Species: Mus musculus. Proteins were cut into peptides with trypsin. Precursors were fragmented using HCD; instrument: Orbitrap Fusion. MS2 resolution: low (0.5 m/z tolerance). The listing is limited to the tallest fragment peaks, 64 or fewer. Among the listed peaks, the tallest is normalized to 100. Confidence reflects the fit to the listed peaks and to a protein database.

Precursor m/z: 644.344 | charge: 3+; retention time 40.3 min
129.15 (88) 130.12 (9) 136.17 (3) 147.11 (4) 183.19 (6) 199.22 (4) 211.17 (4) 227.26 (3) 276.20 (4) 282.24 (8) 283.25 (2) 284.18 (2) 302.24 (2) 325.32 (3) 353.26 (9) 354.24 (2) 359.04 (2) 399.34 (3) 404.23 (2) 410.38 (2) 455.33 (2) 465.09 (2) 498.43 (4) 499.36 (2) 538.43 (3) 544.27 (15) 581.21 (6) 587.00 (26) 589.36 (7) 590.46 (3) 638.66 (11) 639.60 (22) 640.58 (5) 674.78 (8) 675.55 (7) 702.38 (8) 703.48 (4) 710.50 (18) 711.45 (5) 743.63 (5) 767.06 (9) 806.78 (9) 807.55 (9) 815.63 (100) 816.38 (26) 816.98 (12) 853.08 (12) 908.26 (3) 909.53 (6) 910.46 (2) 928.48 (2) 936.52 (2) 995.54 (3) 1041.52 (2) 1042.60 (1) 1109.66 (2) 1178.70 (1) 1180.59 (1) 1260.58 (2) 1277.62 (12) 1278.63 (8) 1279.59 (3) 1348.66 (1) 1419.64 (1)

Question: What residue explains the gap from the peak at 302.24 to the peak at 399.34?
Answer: The spacing comes out at 97.10. That corresponds to proline (P), residue mass 97.05.

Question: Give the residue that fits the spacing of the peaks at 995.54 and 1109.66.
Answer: The gap equals 114.12 and corresponds to asparagine (N), which has a residue mass of 114.04.

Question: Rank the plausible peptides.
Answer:
  (ac)-MKPLAAPANHGVLGQQEK - 98%

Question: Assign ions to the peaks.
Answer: y1-H2O at 129.15, y1 at 147.11, y2 at 276.20, b2 at 302.24, b3 at 399.34, y3 at 404.23, y9²⁺ at 498.43, y16³⁺ at 544.27, y17³⁺ at 587.00, y5 at 589.36, y5 M+1 at 590.46, parent-H2O³⁺ at 638.66, y12²⁺ at 639.60, y13²⁺ at 674.78, y6 at 702.38, y6 M+1 at 703.48, y14²⁺ at 710.50, y15²⁺ at 767.06, y16-H2O²⁺ or y16-NH3²⁺ at 806.78, y16²⁺ at 815.63, b9 at 936.52, y9 at 995.54, y10 at 1109.66, y11 at 1180.59, y12 at 1277.62, y12 M+1 at 1278.63, y13 at 1348.66, y14 at 1419.64

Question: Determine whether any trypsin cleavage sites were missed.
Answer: There are none.

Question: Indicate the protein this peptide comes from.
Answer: Rap guanine nucleotide exchange factor 2 (Rapgef2, Q8CHG7), residues 1 to 18.

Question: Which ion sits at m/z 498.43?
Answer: What appears at m/z 498.43 is y9²⁺, namely the last 9 residues (HGVLGQQEK), charge 2+.